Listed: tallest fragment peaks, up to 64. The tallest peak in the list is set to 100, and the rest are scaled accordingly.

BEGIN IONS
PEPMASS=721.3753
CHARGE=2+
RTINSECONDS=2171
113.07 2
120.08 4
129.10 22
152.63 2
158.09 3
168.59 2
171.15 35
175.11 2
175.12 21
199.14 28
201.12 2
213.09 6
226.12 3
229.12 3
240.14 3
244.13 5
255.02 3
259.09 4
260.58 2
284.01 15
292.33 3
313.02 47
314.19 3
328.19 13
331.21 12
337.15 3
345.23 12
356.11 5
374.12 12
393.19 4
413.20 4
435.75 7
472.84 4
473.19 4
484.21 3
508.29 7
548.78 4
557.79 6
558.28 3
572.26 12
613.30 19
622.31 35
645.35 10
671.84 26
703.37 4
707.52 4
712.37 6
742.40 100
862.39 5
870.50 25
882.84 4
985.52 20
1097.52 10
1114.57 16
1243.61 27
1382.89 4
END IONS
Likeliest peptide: VVEEDKPHYGLR
ID confidence: 99%
Runners-up: none in contention
PTMs: none; Formula: C64H100N18O20; Monoisotopic mass: 1440.7361 Da; Precursor error: -0.1 ppm; Bond coverage: 10 of 11; Species: Homo sapiens; Measured neutral mass: 1440.736 Da; Stretches of unproven order: G10-L11
Annotation:
158.09	y1-NH3
171.15	a2
175.12	y1
199.14	b2
201.12	internal VE-CO
229.12	internal VE
244.13	internal DK
259.09	internal EE
328.19	b3
345.23	y3
356.11	internal EED-H2O
374.12	internal EED
435.75	y7²⁺
473.19	internal VEED
508.29	y4
548.78	y9-H2O²⁺
557.79	y9²⁺
572.26	b5
613.30	y10-H2O²⁺
622.31	y10²⁺
645.35	y5
671.84	y11²⁺
712.37	precursor-H2O²⁺
742.40	y6
870.50	y7
985.52	y8
1097.52	b9
1114.57	y9
1243.61	y10

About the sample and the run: The sample is from Homo sapiens. Fragmentation technique: HCD.